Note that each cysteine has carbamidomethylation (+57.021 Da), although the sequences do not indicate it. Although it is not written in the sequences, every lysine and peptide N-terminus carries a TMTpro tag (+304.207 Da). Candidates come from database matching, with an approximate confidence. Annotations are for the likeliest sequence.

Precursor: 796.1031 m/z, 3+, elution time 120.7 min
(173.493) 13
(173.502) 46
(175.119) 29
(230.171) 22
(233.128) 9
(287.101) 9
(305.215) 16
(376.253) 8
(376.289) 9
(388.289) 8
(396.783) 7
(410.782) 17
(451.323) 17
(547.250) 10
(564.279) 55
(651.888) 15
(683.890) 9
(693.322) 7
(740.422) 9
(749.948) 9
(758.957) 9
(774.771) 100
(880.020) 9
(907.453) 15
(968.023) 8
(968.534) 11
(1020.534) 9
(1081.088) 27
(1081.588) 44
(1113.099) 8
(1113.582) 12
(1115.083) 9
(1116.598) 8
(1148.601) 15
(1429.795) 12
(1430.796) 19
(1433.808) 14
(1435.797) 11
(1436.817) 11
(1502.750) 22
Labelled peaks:
y1 175.119
tag ion 305.215
y4-NH3 547.250
y4 564.279
b6++ 683.890
y5 693.322
b7++ 740.422
parent-CH4SO+++ 774.771
y7 907.453
y13++ 968.023
y8 1020.534
y9 1148.601
y12 1502.750
ID: M[Oxidation]KPQEQLTLEPYER, 99%
Molecular formula: C93[13C]14H174N22[15N]4O32S
Theoretical neutral mass: 2385.2859 Da
Mass error: +0.6 ppm
Explained intensity: 44%
Bonds covered: 8 of 13
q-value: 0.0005

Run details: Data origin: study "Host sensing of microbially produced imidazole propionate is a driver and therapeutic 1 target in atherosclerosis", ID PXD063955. Sample from Mus musculus. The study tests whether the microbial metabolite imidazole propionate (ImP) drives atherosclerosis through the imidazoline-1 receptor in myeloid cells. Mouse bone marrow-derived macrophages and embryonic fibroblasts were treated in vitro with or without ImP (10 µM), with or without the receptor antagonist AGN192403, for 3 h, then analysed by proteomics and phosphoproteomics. Proteins were subjected to digestion with trypsin. Mass spectrometer Orbitrap Fusion, fragmentation HCD.